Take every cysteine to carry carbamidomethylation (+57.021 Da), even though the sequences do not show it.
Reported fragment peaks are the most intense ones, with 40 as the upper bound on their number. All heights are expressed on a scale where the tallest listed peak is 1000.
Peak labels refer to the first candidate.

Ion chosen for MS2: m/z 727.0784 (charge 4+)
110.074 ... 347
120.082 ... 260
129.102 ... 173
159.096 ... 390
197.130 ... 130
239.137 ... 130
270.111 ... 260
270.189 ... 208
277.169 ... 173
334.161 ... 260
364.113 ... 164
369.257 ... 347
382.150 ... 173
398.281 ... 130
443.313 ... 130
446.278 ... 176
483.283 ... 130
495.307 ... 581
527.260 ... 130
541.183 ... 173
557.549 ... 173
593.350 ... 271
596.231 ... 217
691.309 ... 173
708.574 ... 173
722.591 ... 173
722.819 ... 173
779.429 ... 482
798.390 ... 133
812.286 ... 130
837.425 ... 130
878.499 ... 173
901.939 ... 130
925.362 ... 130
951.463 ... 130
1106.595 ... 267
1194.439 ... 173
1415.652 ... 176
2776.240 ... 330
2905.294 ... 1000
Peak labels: -
Rank 1: no reliable match
Precursor neutral mass: 2904.284 Da

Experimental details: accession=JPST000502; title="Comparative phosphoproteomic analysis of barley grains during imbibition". Sample details: organism: Hordeum vulgare; strain: Golden Promise; material: embryo; extract: phosphopeptide enrichment (HAMMOC, titania). The sample was digested using trypsin. Spectra from TripleTOF 5600.